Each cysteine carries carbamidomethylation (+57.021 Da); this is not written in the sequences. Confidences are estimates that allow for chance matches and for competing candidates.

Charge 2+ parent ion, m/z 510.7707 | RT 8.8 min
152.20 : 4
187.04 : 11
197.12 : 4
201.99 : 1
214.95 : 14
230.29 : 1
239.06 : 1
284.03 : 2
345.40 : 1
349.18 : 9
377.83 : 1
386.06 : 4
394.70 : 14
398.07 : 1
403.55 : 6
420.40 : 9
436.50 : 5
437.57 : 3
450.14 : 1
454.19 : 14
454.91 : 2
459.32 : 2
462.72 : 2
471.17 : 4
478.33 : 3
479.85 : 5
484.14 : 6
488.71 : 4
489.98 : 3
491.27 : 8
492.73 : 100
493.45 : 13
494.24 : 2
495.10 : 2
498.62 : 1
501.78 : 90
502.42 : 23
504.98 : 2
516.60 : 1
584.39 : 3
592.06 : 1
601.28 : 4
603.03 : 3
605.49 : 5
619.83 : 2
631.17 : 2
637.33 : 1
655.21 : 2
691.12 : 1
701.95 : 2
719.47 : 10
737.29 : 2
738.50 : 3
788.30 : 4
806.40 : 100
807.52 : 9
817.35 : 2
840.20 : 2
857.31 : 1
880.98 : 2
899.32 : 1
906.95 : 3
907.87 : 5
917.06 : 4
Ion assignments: 349.18 [y3]; 420.40 [y4]; 491.27 [y5]; 605.49 [y6]; 719.47 [y7]; 806.40 [y8]; 454.19 [y9++]; 214.95 [b2]; 601.28 [b6]; 788.30 [y8-H2O]; 394.70 [y8-H2O++]; 197.12 [b2-H2O]; 584.39 [b6-NH3]; 655.21 [b7-NH3]; 187.04 [a2]; 501.78 [parent-H2O++]; 807.52 [y8 13C]
Rank 1: LTSNNAATTK (very high, 99%)
Matched intensity: 56% | Bond coverage: 7 of 9 | Measured neutral mass: 1019.527 Da | Order not fixed by the main ion series: T8-K10

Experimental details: Organisms in this study: Acetobacterium wieringae and Anaerotignum neopropionicum DSM 3847. Sample details: strain: Acetobacterium wieringae strain JM + Anaerotignum neopropionicum DSM 3847; material: cell pellet; treatment: carbon monoxide with 20 mM acetate; medium: basal medium with 1 mM formate, 0.1 g/L yeast extract, 20 mM acetate, CO/N2/CO2 (50:30:20) headspace; time: day 15; extract: SDS lysate, in-gel trypsin digest; fraction: gel slice 2. For digestion, trypsin was used. The instrument in this experiment was LTQ Orbitrap; ions were fragmented by CID. Low-resolution MS/MS; allow 0.5 m/z on fragment masses.